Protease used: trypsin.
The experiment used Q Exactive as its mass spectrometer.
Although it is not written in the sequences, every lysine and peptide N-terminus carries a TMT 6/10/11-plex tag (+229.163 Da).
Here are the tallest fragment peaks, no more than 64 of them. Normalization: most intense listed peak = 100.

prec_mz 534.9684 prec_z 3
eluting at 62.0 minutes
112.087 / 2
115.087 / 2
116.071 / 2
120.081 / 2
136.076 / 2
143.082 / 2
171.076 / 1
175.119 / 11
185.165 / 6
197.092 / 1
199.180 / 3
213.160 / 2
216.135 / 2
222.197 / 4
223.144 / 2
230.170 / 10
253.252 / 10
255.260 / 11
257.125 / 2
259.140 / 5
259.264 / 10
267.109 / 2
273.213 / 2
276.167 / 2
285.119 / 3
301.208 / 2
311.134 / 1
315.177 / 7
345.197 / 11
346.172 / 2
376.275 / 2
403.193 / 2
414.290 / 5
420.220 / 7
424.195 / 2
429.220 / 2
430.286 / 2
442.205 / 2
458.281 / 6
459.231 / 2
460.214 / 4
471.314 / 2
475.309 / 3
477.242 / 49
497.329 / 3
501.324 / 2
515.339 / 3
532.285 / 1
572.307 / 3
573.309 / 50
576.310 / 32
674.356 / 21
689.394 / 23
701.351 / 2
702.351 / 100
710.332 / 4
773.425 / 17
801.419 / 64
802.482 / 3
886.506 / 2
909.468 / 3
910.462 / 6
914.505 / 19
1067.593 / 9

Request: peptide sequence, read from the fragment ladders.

The 3+ precursor ion, m/z 534.9684, has neutral mass 1601.883 Da.

y-ion series, C-terminus onward, starting at 19.018 (water plus a proton):
y1 175.119: +156.101 = R
y2 276.167: +101.048 = T
y4 420.220: +144.053 = a gap, perhaps G + S
y5 477.242: +57.022 = G
y6 576.310: +99.068 = V
y7 689.394: +113.084 = L/I
y8 802.482: +113.088 = L/I
Whole peptide (MH+) minus the last y ion: 800.41 = a gap that this step does not resolve

b ladder as read from the N-terminus, with a proton (1.007) as the base:
b1 345.197: +344.190 = D with the terminal +229.16
b2 458.281: +113.084 = L/I
b3 573.309: +115.028 = D
b4 702.351: +129.042 = E
b5 801.419: +99.068 = V
b6 914.505: +113.086 = L/I

These steps get as far as DLDEVLLVG[144.053 Da]TR, leaving the gaps open. Read L as L or I.

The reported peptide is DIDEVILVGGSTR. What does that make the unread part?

Gap 144.053 -> GS (144.053)
Whole peptide: calculated 1601.883 Da, measured 1601.883.

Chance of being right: 99%
Interpreted peaks: 702.351 (b4); 801.419 (b5); 573.309 (b3); 477.242 (y5); 576.310 (y6); 689.394 (y7); 674.356 (a4); 914.505 (b6); 773.425 (a5); 345.197 (b1); 175.119 (y1); 230.170 (cleaved tag); 420.220 (y4); 458.281 (b2); 185.165 (internal-VI-CO); 259.140 (y2-NH3); 460.214 (y5-NH3); 802.482 (y8); 886.506 (a6); 430.286 (a2); 459.231 (y5-H2O); 403.193 (y4-NH3); 346.172 (y3-NH3); 112.087 (R-NH3 immonium); 213.160 (internal-VI); 276.167 (y2)